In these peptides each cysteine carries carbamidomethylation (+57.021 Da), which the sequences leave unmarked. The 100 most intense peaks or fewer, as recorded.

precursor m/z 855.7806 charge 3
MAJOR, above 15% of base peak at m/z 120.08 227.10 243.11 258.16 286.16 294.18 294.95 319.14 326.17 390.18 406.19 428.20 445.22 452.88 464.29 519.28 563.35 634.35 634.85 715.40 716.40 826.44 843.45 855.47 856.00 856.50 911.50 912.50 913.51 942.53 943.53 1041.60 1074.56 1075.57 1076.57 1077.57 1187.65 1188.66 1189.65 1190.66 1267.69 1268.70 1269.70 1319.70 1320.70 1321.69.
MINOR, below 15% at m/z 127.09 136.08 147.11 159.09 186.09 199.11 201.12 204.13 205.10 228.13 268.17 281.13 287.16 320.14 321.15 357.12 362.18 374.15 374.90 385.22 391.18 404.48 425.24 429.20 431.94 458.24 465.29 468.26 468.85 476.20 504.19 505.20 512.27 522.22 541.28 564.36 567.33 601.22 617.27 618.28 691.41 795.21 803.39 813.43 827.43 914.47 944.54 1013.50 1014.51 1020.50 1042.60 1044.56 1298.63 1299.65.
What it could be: {"VWVSLLDANDNAPEVVQPVLSDGK": "90%"}
PTMs: none; Molecular formula: C114H181N29O38; Mass error: +3.0 ppm; Intensity explained: 31%; Taxon: Homo sapiens; Residues the ladder does not order: V1-W2, S4-A12, P13-E14, P18-V19, S21-D22
Matched peaks:
- 715.40: y7
- 286.16: b2
- 1267.69: y12
- 634.35: y12 2+
- 716.40: y7 isotope
- 1268.70: y12 isotope
- 326.17: int(PEV)
- 826.44: y8-NH3
- 942.53: y9
- 519.28: y5
- 1041.60: y10
- 406.19: y4
- 634.85: y12 2+ isotope
- 843.45: y8
- 258.16: a2
- 1269.70: y12 2nd isotope
- 147.11: y1
- 1298.63: b12
- 159.09: imm(W)
- 204.13: y2
- 512.27: int(PVLSD)
- 567.33: b5-H2O
- 385.22: b3
- 425.24: int(PEVV)
- 287.16: b2 isotope

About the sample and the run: The sample was taken from Homo sapiens. Frag. method: HCD.